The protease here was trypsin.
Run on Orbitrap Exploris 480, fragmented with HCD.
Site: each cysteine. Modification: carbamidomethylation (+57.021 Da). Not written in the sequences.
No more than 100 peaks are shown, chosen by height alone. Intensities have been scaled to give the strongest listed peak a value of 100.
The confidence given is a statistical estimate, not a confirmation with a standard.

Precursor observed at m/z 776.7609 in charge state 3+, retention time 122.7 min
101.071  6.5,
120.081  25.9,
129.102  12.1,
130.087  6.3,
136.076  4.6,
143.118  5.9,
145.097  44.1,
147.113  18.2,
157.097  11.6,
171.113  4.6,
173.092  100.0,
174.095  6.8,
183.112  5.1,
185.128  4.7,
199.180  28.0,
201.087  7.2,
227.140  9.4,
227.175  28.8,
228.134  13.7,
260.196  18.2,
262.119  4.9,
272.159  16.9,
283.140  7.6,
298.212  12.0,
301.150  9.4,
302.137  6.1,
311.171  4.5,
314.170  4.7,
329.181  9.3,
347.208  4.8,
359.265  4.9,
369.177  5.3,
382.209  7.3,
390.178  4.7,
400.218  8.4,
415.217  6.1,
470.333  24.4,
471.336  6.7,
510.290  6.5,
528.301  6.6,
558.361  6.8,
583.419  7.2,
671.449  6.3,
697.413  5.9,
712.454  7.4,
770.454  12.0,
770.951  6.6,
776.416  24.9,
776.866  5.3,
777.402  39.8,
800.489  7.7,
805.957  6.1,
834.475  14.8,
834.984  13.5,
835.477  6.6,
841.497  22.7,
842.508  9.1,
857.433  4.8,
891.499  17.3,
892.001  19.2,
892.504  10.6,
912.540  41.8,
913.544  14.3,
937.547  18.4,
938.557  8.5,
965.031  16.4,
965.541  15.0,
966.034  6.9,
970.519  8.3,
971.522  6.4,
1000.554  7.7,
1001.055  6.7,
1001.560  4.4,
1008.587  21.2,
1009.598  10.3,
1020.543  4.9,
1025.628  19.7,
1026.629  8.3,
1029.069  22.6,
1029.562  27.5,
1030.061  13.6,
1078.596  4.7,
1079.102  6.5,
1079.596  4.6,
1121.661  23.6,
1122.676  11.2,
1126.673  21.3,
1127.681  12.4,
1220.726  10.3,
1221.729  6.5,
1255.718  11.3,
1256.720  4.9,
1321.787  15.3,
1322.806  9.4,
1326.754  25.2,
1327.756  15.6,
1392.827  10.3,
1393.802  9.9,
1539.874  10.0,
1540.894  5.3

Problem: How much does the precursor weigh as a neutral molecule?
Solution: In daltons, 2327.261, from (m/z − 1.00728) × 3.

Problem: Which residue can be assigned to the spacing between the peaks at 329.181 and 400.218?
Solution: With a residue mass of 71.037, alanine (A) matches the gap of 71.037.

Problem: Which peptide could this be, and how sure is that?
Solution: TAVGAFNGAFATVLAHELGAAVIK
P(correct): 99%
Alternatives: n/a

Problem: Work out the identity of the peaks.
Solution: 147.113 y1 | 260.196 y2 | 359.265 y3 | 558.361 y6 | 671.449 y7 | 800.489 y8 | 937.547 y9 | 1008.587 y10 | 1121.661 y11 | 1220.726 y12 | 1321.787 y13 | 1392.827 y14 | 1539.874 y15 | 770.454 y15^2 | 805.957 y16^2 | 834.475 y17^2 | 891.499 y18^2 | 965.031 y19^2 | 1000.554 y20^2 | 1029.069 y21^2 | 1078.596 y22^2 | 173.092 b2 | 272.159 b3 | 329.181 b4 | 400.218 b5 | 129.102 y1-H2O | 130.087 y1-NH3 | 1020.543 y21-NH3^2 | 311.171 b4-H2O | 382.209 b5-H2O | 145.097 a2 | 143.118 internal AV-CO | 157.097 internal VG | 171.113 internal AV | 185.128 internal LA | 228.134 internal AVG | 262.119 internal FN | 390.178 internal GAFN | 120.081 imm(F) | 174.095 b2 iso1 | 770.951 y15^2 iso1 | 834.984 y17^2 iso1 | 892.001 y18^2 iso1 | 892.504 y18^2 iso2 | 938.557 y9 iso1 | 965.541 y19^2 iso1 | 1001.055 y20^2 iso1 | 1001.560 y20^2 iso2 | 1009.598 y10 iso1 | 1079.102 y22^2 iso1 | 1079.596 y22^2 iso2 | 1221.729 y12 iso1
Apparently also in the isolation window: LLAETLAEELPLLK, charge 2, m/z 776.96; its peaks: 227.175 b2 | 298.212 b3 | 470.333 y4 | 528.301 b5 | 583.419 y5 | 912.540 y8 | 1025.628 y9 | 1126.673 y10 | 1255.718 y11 | 1326.754 y12